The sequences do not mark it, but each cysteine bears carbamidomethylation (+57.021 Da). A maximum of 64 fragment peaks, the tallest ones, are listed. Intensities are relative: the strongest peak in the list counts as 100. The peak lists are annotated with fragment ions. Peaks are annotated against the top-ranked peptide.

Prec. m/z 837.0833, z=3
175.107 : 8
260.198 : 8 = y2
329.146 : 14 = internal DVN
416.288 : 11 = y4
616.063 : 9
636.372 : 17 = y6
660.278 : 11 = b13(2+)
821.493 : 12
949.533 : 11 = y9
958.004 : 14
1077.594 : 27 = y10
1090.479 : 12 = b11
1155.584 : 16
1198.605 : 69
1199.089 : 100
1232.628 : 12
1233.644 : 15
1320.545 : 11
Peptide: FVFHGGSGSDVNDIQEAIGYGVIK, probability 90%
PTMs: none
Mass error: -0.2 ppm
Backbone bonds with an ion: 7 of 23
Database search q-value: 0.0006
Source protein: fructose-bisphosphate aldolase (ALDO2, B8BXS1)
Protein positions: 317-340
Measured neutral mass: 2508.228 Da

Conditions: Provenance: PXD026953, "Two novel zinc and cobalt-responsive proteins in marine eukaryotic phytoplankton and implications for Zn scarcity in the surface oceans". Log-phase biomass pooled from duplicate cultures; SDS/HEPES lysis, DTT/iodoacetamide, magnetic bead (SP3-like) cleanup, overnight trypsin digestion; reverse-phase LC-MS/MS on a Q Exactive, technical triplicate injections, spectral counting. Sample details: organism: Thalassiosira pseudonana; strain: CCMP1335; material: whole cells; treatment: zinc added (no cobalt); time: log phase; medium: EDTA-buffered trace metal seawater medium. The peptides come from proteins digested with trypsin. The experiment used Q Exactive as its mass spectrometer.